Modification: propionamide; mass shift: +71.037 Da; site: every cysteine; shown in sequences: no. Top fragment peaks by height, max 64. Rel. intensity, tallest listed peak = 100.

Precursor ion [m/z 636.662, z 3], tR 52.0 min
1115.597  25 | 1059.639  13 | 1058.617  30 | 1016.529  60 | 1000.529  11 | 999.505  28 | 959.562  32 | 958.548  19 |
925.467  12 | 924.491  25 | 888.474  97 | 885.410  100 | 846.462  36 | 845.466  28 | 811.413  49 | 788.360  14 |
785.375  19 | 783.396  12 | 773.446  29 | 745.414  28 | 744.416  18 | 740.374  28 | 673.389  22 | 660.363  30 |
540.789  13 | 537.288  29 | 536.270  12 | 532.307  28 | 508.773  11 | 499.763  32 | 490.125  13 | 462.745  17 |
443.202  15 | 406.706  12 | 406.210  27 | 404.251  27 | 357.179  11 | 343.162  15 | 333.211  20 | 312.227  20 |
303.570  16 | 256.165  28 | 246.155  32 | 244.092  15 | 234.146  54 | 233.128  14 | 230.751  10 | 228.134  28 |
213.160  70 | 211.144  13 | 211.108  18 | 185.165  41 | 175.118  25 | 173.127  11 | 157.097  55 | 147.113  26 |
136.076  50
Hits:
1. RM[Oxidation]LPPEALVPYYTDAR (good)
Modified residues: oxidation on M2
Matched intensity: 26%
Bonds covered: 7 of 15
From protein: Large ribosomal subunit protein uL15m (MRPL15, Q0VC21)
Position in protein: 204-219
Protein's organism: Bos taurus
Precursor neutral mass: 1906.964 Da
Peak annotations:
y1 175.118
y2 246.155
y6 788.360
y7 885.410
y7²⁺ 443.202
b6 740.374
b7 811.413
b7²⁺ 406.210
b8 924.491
b8²⁺ 462.745
b9-CH4SO 959.562
immonium Y 136.076
Probable co-eluting peptide: GVVQDLQQAVSK, 2+, precursor 636.35. Ions: y1 147.113, b2 157.097, y2 234.146, b3 256.165, y3 333.211, y4 404.251, y5 532.307, y6 660.363, y7 773.446, y8 888.474, y9 1016.529, y10 1115.597

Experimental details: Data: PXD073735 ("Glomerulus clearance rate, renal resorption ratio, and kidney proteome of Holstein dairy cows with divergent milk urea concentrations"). The biological material was derived from Bos taurus. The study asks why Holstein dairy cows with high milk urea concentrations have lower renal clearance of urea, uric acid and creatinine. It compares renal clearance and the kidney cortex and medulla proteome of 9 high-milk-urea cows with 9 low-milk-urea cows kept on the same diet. Conditions of this sample: strain: German Holstein; material: kidney cortex and medulla; medium: total mixed ration, 15% crude protein. The protein sample was treated with trypsin for digestion. Instrument used: Q Exactive HF.